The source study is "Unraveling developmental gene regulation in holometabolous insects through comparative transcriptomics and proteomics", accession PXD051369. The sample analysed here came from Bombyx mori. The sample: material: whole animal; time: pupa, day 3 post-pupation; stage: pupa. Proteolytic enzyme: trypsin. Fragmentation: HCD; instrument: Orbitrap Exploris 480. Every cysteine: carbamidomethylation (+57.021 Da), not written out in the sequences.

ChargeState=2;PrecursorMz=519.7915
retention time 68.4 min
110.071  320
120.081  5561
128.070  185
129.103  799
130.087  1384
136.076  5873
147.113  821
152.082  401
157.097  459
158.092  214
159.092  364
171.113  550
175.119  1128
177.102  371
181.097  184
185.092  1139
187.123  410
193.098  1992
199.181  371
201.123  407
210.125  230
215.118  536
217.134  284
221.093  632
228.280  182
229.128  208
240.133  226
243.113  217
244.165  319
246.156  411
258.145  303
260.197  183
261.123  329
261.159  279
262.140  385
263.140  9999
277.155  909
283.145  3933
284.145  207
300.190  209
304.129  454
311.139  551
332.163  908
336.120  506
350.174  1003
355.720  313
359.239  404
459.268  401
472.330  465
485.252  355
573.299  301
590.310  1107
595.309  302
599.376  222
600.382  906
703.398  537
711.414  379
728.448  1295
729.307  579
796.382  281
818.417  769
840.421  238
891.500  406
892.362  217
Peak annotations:
175.119: y1
246.156: y2
359.239: y3
472.330: y4
600.382: y5
728.448: y6
891.500: y7
311.139: b2
158.092: y1-NH3
229.128: y2-NH3
711.414: y6-NH3
283.145: a2
120.081: F immonium
136.076: Y immonium
Rank 1: FYQQLLAR
How sure: 98%
Also possible: -
Modifications: none | Molecular formula: C49H75N13O12 | Theoretical neutral mass: 1037.5658 Da | Precursor error: +2.5 ppm | Share of listed intensity explained: 39% | Neutral mass: 1037.568 Da | Peptide ends: one end was not made by the enzyme | Order not fixed by the main ion series: none